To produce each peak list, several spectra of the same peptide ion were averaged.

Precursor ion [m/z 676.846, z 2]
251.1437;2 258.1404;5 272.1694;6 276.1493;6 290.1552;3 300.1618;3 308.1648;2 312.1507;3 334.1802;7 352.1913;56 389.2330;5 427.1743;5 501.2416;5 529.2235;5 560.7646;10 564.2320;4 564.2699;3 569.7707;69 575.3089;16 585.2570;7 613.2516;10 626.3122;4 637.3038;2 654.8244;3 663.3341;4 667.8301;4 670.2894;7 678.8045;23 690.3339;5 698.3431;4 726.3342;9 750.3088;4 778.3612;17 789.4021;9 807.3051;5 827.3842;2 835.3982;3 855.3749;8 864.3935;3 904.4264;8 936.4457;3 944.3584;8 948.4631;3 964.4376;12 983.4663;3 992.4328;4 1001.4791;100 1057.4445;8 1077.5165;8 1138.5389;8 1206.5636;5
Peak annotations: [(276.1493, "y2 +EK"), (389.2330, "y3 +L"), (575.3089, "y4 +W"), (690.3339, "y5 +D"), (789.4021, "y6 +V"), (904.4264, "y7 +D"), (1001.4791, "y8 +P"), (501.2416, "y8²⁺"), (1138.5389, "y9 +H"), (569.7707, "y9²⁺"), (626.3122, "y10²⁺ +L"), (352.1913, "b3 +TLH"), (564.2699, "b5 +PD"), (663.3341, "b6 +V"), (778.3612, "b7 +D"), (964.4376, "b8 +W"), (1077.5165, "b9 +L"), (1206.5636, "b10 +E"), (258.1404, "y2-H2O"), (983.4663, "y8-H2O"), (560.7646, "y9-H2O²⁺"), (334.1802, "b3-H2O"), (936.4457, "a8"), (667.8301, "precursor-H2O²⁺"), (251.1437, "internal LH"), (272.1694, "internal WL-CO"), (300.1618, "internal WL"), (312.1507, "internal PDV"), (427.1743, "internal PDVD"), (613.2516, "internal PDVDW"), (726.3342, "internal PDVDWL")]
Leading candidate: TLHPDVDWLEK
Posterior probability: 99%
Mods: none
Formula: C62H93N15O19
Calculated monoisotopic mass: 1351.6772 Da
Matched intensity: 80%
Cleavages seen: 10 of 10
Residues the ladder does not order: none

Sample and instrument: The sample derives from Zea mays. Frag. method: CID.